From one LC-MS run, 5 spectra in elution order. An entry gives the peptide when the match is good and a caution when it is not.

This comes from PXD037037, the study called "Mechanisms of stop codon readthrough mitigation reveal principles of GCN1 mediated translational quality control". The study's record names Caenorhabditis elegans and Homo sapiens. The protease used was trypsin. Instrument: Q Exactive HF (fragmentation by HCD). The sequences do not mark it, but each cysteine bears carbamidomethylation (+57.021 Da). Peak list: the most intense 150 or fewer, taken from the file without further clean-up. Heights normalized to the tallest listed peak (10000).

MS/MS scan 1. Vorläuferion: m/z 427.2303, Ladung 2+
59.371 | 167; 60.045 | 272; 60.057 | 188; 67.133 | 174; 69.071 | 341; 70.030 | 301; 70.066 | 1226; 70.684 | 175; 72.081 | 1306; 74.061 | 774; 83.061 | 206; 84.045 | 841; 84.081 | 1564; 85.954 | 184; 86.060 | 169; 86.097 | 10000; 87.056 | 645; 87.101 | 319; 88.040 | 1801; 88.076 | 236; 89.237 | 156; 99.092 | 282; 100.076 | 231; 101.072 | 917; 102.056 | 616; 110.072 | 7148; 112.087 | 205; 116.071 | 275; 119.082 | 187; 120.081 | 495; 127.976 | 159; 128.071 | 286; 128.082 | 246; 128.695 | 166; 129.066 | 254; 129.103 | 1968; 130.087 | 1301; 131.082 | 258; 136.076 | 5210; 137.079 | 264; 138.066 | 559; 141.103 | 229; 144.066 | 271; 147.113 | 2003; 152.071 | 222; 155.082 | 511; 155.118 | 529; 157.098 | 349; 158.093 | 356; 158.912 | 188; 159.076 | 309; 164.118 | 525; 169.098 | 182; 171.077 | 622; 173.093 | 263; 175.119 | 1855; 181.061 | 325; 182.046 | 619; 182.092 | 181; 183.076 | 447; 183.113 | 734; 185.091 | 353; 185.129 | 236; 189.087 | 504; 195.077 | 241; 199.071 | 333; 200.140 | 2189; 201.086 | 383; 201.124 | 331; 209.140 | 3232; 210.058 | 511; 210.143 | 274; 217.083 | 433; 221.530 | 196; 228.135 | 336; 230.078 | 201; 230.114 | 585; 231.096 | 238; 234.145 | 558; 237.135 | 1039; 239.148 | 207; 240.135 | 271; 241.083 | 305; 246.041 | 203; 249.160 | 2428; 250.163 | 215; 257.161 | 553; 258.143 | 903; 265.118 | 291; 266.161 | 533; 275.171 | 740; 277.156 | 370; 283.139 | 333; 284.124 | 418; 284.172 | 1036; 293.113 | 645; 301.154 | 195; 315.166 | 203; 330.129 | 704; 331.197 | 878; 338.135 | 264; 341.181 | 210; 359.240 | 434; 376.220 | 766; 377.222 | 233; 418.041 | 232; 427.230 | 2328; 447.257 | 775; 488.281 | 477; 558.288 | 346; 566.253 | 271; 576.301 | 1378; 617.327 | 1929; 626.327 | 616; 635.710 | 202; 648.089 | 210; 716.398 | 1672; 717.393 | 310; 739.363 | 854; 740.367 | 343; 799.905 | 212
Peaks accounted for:
175.12: y(1) +R
359.24: y(3) +AL
488.28: y(4) +E
617.33: y(5) +E
716.40: y(6) +V
237.14: b(2) +HV
566.25: b(5) +EEA
158.09: y(1)-17
209.14: a(2)
427.23: p(2+)
330.13: int(EEA)
72.08: immonium V
84.05: immonium E-18
86.10: immonium L/I
102.06: immonium E
110.07: immonium H
112.09: immonium R-17
87.10: immonium L/I M+1
210.14: a(2) M+1
Interpretation: HVEEALR (fairly confident)
Likely co-fragmented peptide: IYEATQK, 2+, precursor 426.73. Ions: y(1) 147.11, y(2) 275.17, b(2) 277.16, y(3) 376.22, y(4) 447.26, y(5) 576.30, y(6) 739.36

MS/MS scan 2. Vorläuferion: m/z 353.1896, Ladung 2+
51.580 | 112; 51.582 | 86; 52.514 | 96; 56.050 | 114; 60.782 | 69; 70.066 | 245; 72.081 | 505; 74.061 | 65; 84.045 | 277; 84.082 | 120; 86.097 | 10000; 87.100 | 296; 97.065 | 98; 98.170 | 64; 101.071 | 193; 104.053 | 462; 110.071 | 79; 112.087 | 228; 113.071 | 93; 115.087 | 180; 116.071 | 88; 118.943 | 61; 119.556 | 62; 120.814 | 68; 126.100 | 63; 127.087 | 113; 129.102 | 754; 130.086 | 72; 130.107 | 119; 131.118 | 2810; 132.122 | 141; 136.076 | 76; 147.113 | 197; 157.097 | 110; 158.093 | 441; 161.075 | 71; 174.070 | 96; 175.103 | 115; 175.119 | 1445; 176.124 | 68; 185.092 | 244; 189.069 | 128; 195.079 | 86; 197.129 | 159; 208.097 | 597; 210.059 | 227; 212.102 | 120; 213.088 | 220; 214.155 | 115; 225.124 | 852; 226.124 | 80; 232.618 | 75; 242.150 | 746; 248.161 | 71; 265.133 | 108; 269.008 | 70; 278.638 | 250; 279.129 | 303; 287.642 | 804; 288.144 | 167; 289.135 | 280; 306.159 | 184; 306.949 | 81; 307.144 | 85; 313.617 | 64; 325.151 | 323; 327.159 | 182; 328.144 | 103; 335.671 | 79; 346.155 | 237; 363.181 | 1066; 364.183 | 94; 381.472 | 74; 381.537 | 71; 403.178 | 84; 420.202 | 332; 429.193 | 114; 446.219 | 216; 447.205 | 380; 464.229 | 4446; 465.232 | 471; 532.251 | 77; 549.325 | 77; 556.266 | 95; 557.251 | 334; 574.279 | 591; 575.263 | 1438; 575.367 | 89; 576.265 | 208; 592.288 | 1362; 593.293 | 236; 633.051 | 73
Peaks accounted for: nothing assigned
Interpretation: no reliable match

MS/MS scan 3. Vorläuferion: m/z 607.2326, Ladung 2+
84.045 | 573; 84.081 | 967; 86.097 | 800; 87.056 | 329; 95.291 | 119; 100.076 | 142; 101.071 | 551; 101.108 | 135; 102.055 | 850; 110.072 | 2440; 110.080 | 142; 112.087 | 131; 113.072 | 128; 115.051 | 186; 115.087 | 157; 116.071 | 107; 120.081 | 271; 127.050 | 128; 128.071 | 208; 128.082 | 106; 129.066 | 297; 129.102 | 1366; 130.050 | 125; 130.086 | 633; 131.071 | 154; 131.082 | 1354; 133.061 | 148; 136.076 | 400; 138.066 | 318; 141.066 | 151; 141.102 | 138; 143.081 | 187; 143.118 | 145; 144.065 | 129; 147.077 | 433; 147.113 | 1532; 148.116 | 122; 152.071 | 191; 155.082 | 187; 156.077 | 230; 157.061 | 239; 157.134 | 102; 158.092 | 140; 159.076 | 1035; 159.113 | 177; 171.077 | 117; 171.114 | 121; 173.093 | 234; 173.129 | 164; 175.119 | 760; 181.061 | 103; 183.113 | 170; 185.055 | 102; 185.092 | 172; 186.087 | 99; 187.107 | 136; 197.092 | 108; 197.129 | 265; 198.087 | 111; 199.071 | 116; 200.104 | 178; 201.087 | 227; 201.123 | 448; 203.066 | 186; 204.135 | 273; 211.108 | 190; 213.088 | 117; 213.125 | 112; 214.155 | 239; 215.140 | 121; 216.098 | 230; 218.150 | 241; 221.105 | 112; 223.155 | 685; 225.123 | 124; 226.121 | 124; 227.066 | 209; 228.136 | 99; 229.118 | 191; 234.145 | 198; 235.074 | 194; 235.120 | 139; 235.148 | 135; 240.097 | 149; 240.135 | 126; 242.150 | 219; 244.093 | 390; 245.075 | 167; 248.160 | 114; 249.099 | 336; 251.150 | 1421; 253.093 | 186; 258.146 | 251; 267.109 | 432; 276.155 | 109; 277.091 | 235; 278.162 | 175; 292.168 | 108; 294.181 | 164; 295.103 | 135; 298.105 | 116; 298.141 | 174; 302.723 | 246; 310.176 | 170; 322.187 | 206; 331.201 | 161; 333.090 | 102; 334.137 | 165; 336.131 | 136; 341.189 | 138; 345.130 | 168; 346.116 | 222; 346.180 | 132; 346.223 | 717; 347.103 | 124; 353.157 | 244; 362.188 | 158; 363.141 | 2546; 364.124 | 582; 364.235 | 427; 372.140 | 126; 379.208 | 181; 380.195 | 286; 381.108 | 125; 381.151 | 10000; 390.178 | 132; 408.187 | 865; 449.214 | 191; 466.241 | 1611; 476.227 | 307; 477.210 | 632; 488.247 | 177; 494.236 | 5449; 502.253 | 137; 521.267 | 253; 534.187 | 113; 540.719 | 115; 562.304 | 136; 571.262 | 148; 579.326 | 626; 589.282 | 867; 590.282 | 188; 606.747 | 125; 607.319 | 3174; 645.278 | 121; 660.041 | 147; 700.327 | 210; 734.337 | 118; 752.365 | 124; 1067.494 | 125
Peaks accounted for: nothing assigned
Interpretation: no peptide assigned

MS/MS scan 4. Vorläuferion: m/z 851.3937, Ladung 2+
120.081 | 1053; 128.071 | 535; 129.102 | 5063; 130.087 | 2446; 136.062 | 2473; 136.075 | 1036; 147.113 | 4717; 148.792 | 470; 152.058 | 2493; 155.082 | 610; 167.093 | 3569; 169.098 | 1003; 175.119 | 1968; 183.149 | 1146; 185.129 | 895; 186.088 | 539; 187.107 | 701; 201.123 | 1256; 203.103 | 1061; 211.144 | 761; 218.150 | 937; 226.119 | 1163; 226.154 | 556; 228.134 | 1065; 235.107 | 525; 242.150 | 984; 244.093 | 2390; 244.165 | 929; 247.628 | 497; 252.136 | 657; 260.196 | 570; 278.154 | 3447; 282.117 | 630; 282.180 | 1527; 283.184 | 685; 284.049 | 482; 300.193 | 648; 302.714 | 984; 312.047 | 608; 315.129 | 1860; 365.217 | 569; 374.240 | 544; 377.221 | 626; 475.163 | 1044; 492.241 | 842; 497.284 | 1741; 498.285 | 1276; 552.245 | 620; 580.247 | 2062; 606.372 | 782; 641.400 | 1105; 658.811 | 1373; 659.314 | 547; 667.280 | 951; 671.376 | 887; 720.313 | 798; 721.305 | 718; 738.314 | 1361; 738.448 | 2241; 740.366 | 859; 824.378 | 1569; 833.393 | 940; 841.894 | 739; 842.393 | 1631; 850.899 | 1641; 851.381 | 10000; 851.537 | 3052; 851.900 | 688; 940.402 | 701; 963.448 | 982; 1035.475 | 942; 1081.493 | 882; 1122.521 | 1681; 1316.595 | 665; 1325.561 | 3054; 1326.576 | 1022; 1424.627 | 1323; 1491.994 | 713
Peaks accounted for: nothing assigned
Interpretation: no reliable match

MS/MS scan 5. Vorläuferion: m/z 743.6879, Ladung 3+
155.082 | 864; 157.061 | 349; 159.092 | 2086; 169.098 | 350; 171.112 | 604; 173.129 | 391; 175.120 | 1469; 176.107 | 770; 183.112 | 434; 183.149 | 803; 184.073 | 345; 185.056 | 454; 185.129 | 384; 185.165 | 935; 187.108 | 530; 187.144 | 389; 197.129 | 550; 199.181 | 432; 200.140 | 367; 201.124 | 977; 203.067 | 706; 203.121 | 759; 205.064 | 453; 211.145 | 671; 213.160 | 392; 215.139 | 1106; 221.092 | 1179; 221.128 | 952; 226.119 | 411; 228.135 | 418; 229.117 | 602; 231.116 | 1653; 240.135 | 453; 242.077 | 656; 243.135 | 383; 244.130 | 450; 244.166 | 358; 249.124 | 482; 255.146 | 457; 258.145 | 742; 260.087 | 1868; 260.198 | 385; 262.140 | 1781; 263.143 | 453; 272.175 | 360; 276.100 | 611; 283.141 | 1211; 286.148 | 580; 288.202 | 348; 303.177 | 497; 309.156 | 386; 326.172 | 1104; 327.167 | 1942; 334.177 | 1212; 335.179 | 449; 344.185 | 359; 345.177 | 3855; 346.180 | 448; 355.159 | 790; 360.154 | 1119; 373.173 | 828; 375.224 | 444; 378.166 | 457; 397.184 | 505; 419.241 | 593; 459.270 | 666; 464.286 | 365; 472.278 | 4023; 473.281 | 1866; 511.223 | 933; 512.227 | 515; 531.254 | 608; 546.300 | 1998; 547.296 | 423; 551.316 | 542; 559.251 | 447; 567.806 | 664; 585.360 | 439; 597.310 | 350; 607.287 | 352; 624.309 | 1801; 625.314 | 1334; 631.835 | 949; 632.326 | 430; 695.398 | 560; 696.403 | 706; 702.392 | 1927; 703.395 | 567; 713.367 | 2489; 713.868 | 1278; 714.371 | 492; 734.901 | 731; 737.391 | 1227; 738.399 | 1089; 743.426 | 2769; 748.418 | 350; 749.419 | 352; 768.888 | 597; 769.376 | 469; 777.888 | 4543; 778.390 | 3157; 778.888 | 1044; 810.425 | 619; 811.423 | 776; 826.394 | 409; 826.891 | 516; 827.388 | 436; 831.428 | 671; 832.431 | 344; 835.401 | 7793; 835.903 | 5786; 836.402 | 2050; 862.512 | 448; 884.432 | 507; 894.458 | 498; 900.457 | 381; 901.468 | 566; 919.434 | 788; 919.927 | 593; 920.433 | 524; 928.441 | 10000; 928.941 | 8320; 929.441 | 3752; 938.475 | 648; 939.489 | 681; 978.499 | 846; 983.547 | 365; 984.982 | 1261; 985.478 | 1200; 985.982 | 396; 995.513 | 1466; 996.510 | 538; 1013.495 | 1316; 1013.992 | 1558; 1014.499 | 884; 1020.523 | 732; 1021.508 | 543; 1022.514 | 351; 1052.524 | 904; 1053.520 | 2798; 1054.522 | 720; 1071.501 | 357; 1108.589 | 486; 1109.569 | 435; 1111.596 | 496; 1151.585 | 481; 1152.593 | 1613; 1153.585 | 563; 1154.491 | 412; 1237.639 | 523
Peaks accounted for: nothing assigned
Interpretation: no confident match